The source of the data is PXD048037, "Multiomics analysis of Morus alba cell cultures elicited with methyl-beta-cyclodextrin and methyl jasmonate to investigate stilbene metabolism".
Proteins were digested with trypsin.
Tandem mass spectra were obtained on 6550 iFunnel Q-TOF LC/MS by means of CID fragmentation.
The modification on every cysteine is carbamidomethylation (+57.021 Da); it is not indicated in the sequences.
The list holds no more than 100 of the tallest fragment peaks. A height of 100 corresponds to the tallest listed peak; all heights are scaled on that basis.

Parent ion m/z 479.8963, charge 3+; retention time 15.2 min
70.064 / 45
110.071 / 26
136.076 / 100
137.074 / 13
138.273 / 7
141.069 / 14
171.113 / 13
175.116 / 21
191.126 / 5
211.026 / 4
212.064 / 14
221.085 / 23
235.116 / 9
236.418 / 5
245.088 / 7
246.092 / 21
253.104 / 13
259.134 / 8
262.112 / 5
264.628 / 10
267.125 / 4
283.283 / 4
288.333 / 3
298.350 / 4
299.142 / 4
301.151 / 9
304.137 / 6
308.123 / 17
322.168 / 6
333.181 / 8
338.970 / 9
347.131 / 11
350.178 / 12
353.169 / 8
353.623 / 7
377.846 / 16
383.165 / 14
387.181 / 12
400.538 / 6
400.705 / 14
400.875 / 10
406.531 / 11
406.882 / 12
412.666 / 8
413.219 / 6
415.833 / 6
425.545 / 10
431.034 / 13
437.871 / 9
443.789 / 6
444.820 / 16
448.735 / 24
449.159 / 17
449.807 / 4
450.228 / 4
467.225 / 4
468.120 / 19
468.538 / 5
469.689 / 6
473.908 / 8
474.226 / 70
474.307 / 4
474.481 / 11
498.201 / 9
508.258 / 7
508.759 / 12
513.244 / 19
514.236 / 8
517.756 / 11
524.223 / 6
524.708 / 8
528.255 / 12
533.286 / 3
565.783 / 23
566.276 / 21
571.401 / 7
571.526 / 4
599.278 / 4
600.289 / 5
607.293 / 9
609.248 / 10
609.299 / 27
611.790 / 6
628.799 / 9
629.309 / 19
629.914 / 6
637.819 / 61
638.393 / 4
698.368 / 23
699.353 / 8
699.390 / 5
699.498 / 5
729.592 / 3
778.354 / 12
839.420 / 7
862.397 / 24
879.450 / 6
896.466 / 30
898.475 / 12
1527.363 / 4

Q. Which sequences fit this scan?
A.
* YGSPHPAVTDHTR - 0.90

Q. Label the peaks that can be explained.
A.
| m/z | ion |
|---|---|
| 175.116 | y1+ |
| 413.219 | y3+ |
| 528.255 | y4+ |
| 264.628 | y4++ |
| 629.309 | y5+ |
| 896.466 | y8+ |
| 448.735 | y8++ |
| 565.783 | y10++ |
| 609.299 | y11++ |
| 637.819 | y12++ |
| 425.545 | y12+++ |
| 308.123 | b3+ |
| 513.244 | b10++ |
| 508.258 | y9-H2O++ |
| 508.759 | y9-NH3++ |
| 600.289 | y11-H2O++ |
| 628.799 | y12-H2O++ |
| 524.223 | b5-H2O+ |
| 474.226 | precursor-NH3+++ |
| 171.113 | int. AV |
| 70.064 | immonium P |
| 110.071 | immonium H |
| 136.076 | immonium Y |